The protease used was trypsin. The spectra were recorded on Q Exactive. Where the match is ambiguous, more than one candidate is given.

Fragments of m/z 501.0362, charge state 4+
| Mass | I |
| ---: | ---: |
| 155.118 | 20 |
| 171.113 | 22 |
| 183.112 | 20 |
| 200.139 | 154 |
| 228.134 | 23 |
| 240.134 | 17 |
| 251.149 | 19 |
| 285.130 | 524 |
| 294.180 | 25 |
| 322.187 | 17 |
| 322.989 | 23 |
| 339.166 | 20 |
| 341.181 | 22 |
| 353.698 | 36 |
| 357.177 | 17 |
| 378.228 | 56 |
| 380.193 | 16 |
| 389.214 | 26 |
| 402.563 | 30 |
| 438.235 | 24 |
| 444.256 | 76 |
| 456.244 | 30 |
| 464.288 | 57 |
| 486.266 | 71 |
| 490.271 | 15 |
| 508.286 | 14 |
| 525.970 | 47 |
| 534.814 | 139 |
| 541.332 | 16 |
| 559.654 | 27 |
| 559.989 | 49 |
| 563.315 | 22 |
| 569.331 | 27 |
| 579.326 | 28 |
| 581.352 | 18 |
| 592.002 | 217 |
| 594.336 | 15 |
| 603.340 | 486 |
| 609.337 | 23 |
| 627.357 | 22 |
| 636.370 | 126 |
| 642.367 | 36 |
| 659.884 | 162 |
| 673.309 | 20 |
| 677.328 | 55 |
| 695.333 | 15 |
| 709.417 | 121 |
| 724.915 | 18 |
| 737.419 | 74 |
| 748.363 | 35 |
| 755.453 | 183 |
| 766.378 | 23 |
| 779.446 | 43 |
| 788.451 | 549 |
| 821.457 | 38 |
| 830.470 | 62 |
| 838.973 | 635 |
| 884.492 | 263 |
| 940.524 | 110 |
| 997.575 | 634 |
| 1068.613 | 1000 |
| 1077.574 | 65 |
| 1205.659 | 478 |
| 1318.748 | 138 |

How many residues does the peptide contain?
Its length is 20 residues.

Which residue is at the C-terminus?
Lysine [K].

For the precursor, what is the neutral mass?
Take the m/z, subtract 1.00728, multiply what remains by 4, and you get 2000.116 Da.

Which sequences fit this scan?
NIPTGTVIHAIELRPGGGAK
Certainty: confident

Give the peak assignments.
1068.61 (y_11), 838.97 (y_17^2+), 997.58 (y_10), 788.45 (y_16^2+), 603.34 (y_12^2+), 884.49 (y_9), 592.00 (y_18^3+), 755.45 (y_8), 659.88 (y_13^2+), 200.14 (a_2), 534.81 (y_11^2+), 1318.75 (y_13), 709.42 (y_14^2+), 444.26 (y_18^4+), 486.27 (y_6), 378.23 (y_8^2+), 559.99 (y_17^3+ isotope), 525.97 (y_16^3+), 779.45 (y_16-H2O^2+), 642.37 (y_7), 456.24 (internal-PTGTV), 402.56 (y_12^3+), 559.65 (y_17^3+), 569.33 (internal-PTGTVI), 389.21 (y_5), 228.13 (b_2), 251.15 (internal-IH), 322.19 (internal-IHA), 357.18 (internal-PTGT), 594.34 (y_12-H2O^2+)
Probably mixed in: ELHLDSATTAGIFK, 3+, precursor 501.60. Ions: 294.18 (y_2), 380.19 (b_3), 464.29 (y_4), 636.37 (y_6), 695.33 (b_6), 737.42 (y_7)